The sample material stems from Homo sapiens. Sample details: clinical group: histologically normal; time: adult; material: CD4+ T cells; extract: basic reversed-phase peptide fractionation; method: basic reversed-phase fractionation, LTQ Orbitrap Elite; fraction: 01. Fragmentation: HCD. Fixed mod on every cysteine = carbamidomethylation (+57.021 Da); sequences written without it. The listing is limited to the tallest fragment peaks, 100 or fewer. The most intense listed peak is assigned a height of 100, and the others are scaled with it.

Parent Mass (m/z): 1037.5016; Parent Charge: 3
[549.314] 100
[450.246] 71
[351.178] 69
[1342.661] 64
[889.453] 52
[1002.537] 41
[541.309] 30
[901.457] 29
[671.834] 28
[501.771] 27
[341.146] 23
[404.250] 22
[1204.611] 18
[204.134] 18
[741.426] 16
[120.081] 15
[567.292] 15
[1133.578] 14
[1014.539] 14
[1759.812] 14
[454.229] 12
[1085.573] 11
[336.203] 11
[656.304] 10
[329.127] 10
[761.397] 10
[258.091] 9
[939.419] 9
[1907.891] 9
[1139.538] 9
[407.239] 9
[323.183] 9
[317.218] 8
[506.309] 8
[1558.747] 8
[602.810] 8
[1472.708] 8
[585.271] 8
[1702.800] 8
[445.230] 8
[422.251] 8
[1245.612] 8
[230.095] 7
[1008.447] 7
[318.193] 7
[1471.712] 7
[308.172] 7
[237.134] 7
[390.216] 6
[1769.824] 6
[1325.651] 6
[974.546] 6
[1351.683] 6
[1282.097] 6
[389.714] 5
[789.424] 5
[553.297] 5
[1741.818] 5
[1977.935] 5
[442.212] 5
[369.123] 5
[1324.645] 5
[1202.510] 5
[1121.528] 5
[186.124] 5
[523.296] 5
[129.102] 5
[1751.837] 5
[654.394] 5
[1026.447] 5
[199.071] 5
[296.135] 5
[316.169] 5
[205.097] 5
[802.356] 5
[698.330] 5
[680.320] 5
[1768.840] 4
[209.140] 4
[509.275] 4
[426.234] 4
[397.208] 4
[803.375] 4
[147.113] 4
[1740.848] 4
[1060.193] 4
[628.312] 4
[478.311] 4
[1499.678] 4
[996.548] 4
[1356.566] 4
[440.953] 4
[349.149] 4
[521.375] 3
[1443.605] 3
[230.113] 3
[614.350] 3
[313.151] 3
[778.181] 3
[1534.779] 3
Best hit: (+43.01)-AVHVVPDQLMAFGGSSEPCALCSLHSIGK
Confidence in the match: confident
Other candidates: nothing close
Modifications: carbamylation on the N-terminus; Calculated monoisotopic mass: 3109.4783 Da; Precursor mass error: +1.5 ppm; Matched intensity: 81%; Bonds covered: 24 of 28; Protein match: Macrophage migration inhibitory factor (MIF, P14174); Species: Homo sapiens; Observed mass: 3109.483 Da
Peak identities: 120.081: imm(F), 129.102: y(1)-H2O, 147.113: y(1), 186.124: a(2), 204.134: y(2), 205.097: internal-FG, 209.140: internal-VH-CO, 230.095: internal-PC-CO, 237.134: internal-VH, 258.091: internal-PC, 316.169: internal-LMA, 317.218: y(3), 323.183: a(3), 329.127: internal-PCA, 336.203: internal-VHV, 341.146: internal-PDQ, 349.149: internal-FGGS, 351.178: b(3), 404.250: y(4), 422.251: a(4), 442.212: internal-PCAL, 445.230: b(8)(2+), 450.246: b(4), 454.229: internal-PDQL, 501.771: b(9)(2+), 523.296: y(5)-H2O, 541.309: y(5), 549.314: b(5), 567.292: b(10)(2+), 585.271: internal-PDQLM, 602.810: b(11)(2+), 654.394: y(6), 656.304: internal-PDQLMA, 671.834: y(12)(2+), 741.426: y(7), 761.397: b(7), 889.453: b(8), 901.457: y(8), 974.546: a(9), 1002.537: b(9), 1014.539: y(9), 1085.573: y(10), 1133.578: b(10), 1204.611: b(11), 1245.612: y(11), 1324.645: y(12)-H2O, 1325.651: y(12)-H2O 13C, 1342.661: y(12), 1351.683: b(12), 1471.712: y(13), 1472.708: y(13) 13C, 1558.747: y(14), 1702.800: y(16), 1740.848: a(17), 1759.812: y(17), 1768.840: b(17)